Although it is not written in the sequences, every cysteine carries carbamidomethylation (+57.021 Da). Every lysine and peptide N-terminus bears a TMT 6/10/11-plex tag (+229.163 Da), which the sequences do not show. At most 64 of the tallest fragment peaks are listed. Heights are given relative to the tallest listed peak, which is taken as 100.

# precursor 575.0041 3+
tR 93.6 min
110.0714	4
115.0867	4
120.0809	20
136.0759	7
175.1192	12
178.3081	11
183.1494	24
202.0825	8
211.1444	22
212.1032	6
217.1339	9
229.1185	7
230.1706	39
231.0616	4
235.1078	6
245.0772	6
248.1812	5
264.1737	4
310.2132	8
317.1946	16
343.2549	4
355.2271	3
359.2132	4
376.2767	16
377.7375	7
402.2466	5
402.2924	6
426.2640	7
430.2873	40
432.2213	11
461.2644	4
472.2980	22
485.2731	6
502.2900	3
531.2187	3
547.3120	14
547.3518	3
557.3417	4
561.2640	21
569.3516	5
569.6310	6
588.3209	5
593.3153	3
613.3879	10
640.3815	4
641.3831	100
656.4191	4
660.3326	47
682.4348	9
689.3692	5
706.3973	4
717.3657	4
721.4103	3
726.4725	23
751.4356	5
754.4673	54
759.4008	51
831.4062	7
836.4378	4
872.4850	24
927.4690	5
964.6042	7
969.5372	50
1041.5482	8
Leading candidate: SLPNLPLVVEDAAR
Confidence in the match: 99%
Mass error: +1.5 ppm
Share of listed intensity explained: 69%
Bonds covered: 10 of 13
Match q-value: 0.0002
Neutral mass: 1721.990 Da
Order not shown by the fragments: S1-L2, P3-N4
Fragment matches:
y1 175.1192
y3 317.1946
y4 432.2213
y5 561.2640
y6 660.3326
y7 759.4008
y8 872.4850
y9 969.5372
y9(2+) 485.2731
b2 430.2873
b4 641.3831
b5 754.4673
b7 964.6042
a2 402.2924
a4 613.3879
a5 726.4725
internal LP-28 183.1494
internal LP 211.1444
internal PN 212.1032
internal VE 229.1185
internal ED 245.0772
internal PLV 310.2132
cleaved tag 230.1706

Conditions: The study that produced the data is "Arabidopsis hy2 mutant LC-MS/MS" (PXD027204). Organism(s): Arabidopsis thaliana. Sample conditions: strain: Col-4; material: seedlings; genotype: wild type; medium: half-strength Murashige and Skoog, 1% sucrose, agar; fraction: 5. Proteolysis was carried out with trypsin. Mass spectrometer: Orbitrap Fusion Lumos. Fragmentation method: HCD.